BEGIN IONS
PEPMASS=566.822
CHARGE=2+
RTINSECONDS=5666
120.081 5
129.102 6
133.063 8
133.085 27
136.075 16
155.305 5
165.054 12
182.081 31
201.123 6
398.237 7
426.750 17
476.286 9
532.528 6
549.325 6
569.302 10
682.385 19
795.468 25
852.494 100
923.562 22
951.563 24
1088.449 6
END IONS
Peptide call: LRPSDLLGVY 99%
Modified residues: none
Molecular formula: C52H85N13O15
Theoretical neutral mass: 1131.6288 Da
Intensity explained: 76%
Cleavages seen: 5 of 9
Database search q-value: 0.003
Measured neutral mass: 1131.629 Da
Specificity: one end was not made by the enzyme
Annotated peaks:
  182.081 y1
  569.302 b5
  682.385 b6
  795.468 b7
  398.237 b7++
  852.494 b8
  426.750 b8++
  951.563 b9
  476.286 b9++
  923.562 a9
  136.075 imm Y

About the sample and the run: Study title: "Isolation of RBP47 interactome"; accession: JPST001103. The sample was taken from Arabidopsis thaliana. The study asks whether the stress granule protein TSN acts as a scaffold for stress granule composition in Arabidopsis. GFP-RBP47 protein complexes were immunoprecipitated from leaves of wild-type and tsn1 tsn2 double knockout plants under normal (23°C) or heat stress (39°C, 60 min) conditions. Free-GFP plants were the control, with two biological replicates. Experimental condition: material: leaf; extract: anti-GFP immunoprecipitate, on-bead tryptic digest. Digestion enzyme: trypsin. What were the spectra measured on? LTQ Orbitrap.